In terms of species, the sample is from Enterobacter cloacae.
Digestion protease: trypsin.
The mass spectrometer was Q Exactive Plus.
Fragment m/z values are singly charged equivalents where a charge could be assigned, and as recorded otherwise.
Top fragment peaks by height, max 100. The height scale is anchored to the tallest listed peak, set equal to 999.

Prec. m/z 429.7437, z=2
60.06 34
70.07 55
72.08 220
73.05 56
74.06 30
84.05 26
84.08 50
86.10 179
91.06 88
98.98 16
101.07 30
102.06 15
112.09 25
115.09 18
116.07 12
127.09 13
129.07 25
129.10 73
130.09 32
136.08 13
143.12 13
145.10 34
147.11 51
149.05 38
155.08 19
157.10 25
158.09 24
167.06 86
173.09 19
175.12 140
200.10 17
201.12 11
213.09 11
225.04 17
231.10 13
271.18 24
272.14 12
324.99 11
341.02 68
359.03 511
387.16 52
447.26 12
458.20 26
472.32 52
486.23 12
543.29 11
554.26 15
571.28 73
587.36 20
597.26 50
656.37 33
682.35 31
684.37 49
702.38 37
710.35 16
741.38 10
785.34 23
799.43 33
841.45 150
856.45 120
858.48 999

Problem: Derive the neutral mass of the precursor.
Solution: 857.473 Da, i.e. (m/z − 1.00728) × 2.

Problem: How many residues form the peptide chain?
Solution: 7 residues.

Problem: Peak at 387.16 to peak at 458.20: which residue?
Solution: Spacing 71.04 -> alanine (A), residue mass 71.04.

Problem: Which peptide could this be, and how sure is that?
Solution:
1) RDDALLR | 95%

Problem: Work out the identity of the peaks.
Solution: {"Imm-L/I": 86.10, "Imm-R-NH3": 112.09, "y1-NH3": 158.09, "y1": 175.12, "y2-NH3": 271.18, "b2": 272.14, "b3": 387.16, "b4": 458.20, "y4": 472.32, "a5": 543.29, "b5-NH3": 554.26, "b5": 571.28, "y5": 587.36, "a6": 656.37, "b6": 684.37, "y6": 702.38, "parent": 858.48}

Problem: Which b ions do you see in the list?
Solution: b2, b3, b4, b5 and b6.

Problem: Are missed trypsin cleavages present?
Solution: 1 altogether: after R1.

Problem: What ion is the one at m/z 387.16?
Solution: Ion b3 is the peak at m/z 387.16: the first 3 residues (RDD), charge 1+.